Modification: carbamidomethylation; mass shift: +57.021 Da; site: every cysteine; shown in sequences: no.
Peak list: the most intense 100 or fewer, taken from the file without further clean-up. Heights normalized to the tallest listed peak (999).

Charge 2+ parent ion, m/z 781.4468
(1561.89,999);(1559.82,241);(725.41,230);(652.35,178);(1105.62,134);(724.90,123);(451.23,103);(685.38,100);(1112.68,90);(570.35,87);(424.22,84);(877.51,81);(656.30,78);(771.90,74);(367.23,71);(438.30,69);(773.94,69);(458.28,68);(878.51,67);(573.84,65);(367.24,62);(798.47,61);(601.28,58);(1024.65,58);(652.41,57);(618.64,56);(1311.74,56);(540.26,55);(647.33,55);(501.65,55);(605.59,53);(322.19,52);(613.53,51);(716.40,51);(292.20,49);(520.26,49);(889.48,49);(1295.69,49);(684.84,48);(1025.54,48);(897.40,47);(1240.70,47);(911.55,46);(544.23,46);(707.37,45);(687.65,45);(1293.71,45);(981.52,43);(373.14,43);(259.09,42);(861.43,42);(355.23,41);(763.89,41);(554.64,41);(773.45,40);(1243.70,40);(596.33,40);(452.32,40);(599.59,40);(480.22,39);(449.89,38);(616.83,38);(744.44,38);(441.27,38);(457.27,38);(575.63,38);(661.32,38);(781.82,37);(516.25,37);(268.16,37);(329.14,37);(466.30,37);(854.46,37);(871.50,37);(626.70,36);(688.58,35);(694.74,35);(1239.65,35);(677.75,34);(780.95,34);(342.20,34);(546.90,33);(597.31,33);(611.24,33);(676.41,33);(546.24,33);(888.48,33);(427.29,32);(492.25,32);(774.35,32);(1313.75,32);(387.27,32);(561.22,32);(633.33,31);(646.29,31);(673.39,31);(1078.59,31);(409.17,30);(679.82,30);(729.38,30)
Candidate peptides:
1. IHAESLLLDLPAAAK, 0.99
Modified residues: none
Formula: C71H120N18O21
Calculated mass: 1560.8875 Da
Bonds covered: 10 of 14
Precursor neutral mass: 1560.879 Da
Assignments:
322.19	b3
451.23	b4
457.27	y5
520.26	b5-H2O
570.35	y6
633.33	b6-H2O
685.38	y7
716.40	y14-NH3++
724.90	y14++
798.47	y8
877.51	b8
878.51	b8 13C
911.55	y9
1024.65	y10
1105.62	b10
1240.70	y12
1293.71	y13-H2O
1311.74	y13
1561.89	p

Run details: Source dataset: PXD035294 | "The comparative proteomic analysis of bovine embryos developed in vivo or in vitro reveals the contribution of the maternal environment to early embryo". The sample was prepared from Bos taurus. The study compares the proteome of bovine embryos developed in vivo (recovered from superovulated, inseminated donors) with embryos produced in vitro, to assess the maternal contribution to early development. Pools of 4 grade-1 embryos at five stages (4-6 cell, 8-12 cell, morula, compact morula, blastocyst) were analysed by label-free quantitative nanoLC-MS/MS, with 3-4 pools per origin and stage. Sample conditions: material: pool of 4 embryos; time: 8-12 cell stage. Digested with trypsin. Spectrometer: timsTOF.